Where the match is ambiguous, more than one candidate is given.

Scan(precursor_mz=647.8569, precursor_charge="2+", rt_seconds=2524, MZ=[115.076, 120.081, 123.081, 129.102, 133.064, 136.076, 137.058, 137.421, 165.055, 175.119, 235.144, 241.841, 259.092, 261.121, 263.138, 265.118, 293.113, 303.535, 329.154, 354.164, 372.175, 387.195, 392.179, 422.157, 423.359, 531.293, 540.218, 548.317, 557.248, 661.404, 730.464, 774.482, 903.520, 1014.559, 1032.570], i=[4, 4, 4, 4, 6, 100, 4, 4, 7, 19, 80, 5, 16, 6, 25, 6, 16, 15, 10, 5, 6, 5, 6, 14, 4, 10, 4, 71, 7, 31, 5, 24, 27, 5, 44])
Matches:
1) VYEEIIPYLR (almost certain)
Mods: none | Molecular formula: C62H95N13O17 | Calculated monoisotopic mass: 1293.6969 Da | Bonds covered: 6 of 9 | From protein: Putative adenylate kinase (PF1134, Q8U1S1) | Organism: Pyrococcus furiosus | Order not fixed by the main ion series: V1-Y2, P7-L9
Annotation: [(136.08, "imm Y"), (175.12, "y1+"), (235.14, "a2+"), (259.09, "int(EE)"), (261.12, "int(PY)"), (263.14, "b2+"), (265.12, "int(YE-CO)"), (293.11, "int(YE)"), (354.16, "int(EEI-H2O)"), (372.18, "int(EEI)"), (392.18, "b3+"), (422.16, "int(YEE)"), (531.29, "y4-NH3+"), (548.32, "y4+"), (661.40, "y5+"), (774.48, "y6+"), (903.52, "y7+"), (1014.56, "y8-H2O+"), (1032.57, "y8+")]

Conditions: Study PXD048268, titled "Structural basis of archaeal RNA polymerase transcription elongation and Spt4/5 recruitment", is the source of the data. The sample comes from Pyrococcus furiosus. His-tag pulldown on MagneHis beads from lysed cells, acetone precipitation, SDS-PAGE with 23 gel slices, in-gel trypsin digestion, C18 nanoLC, Q Exactive HF DDA Top30; Mascot-merged results per lane. The sample: material: His-tag affinity eluate from cell lysate; genotype: His-tagged rpoD (RNA polymerase subunit D); treatment: pulldown bait: His-tagged RNA polymerase; time: 12 hours growth; medium: half-strength SME with yeast extract, peptone, pyruvate; setting: 95 °C, anaerobic. The protease here was trypsin. Source instrument: Q Exactive HF.